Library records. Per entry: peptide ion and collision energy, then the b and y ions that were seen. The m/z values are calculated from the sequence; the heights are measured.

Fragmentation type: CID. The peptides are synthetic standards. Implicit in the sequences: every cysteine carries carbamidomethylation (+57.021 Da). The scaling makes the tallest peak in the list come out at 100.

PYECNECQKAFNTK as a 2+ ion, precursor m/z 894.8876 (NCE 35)
[261.123, 6.0] b2
[362.203, 31.0] y3
[390.166, 26.0] b3
[509.272, 59.0] y4
[550.197, 19.0] b4
[563.271, 10.0] y9 2+
[580.309, 79.0] y5
[620.293, 4.0] y10 2+
[640.755, 6.0] b10 2+
[664.240, 10.0] b5
[700.308, 46.0] y11 2+
[708.404, 40.0] y6
[714.290, 10.0] b11 2+
[764.830, 100.0] y12 2+
[771.311, 18.0] b12 2+
[793.282, 38.0] b6
[821.835, 14.0] b13 2+
[836.462, 17.0] y7
[846.361, 55.0] y13 2+
[953.313, 13.0] b7
[996.493, 61.0] y8
[1081.371, 23.0] b8
[1125.536, 27.0] y9
[1209.466, 46.0] b9
[1239.579, 33.0] y10
[1280.503, 38.0] b10
[1399.609, 40.0] y11
[1427.572, 53.0] b11
[1528.652, 14.0] y12
[1541.615, 17.0] b12
[1642.662, 3.0] b13

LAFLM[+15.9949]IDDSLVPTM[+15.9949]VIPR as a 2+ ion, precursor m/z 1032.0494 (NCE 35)
[385.256, 2.0] y3
[705.400, 1.0] b6
[829.460, 100.0] y7
[928.528, 12.0] y8
[935.454, 2.0] b8
[1022.486, 2.0] b9
[1041.613, 2.0] y9
[1128.645, 3.0] y10
[1135.570, 8.0] b10
[1234.639, 54.0] b11
[1243.672, 1.0] y11
[1358.698, 3.0] y12
[1471.782, 1.0] y13
[1678.843, 2.0] b15
[1791.927, 6.0] b16

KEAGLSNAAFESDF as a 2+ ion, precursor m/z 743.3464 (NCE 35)
[258.145, 3.0] b2
[281.113, 11.0] y2
[329.182, 4.0] b3
[368.145, 15.0] y3
[386.203, 2.0] b4
[495.256, 2.0] b10 2+
[497.188, 19.0] y4
[499.287, 36.0] b5
[559.777, 17.0] b11 2+
[586.320, 13.0] b6
[603.293, 11.0] b12 2+
[644.256, 43.0] y5
[660.807, 100.0] b13 2+
[700.362, 16.0] b7
[715.293, 21.0] y6
[771.400, 35.0] b8
[786.330, 10.0] y7
[842.437, 86.0] b9
[900.373, 8.0] y8
[987.405, 29.0] y9
[989.505, 79.0] b10
[1100.490, 3.0] y10
[1118.548, 62.0] b11
[1157.511, 7.0] y11
[1205.580, 21.0] b12
[1228.548, 6.0] y12
[1320.607, 5.0] b13

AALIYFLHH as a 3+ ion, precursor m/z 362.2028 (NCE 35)
[143.081, 7.0] b2
[256.166, 2.0] b3
[277.148, 2.0] y4 2+
[406.220, 3.0] y3
[415.221, 10.0] y6 2+
[471.763, 100.0] y7 2+
[507.282, 17.0] y8 2+
[553.288, 3.0] y4
[716.352, 6.0] y5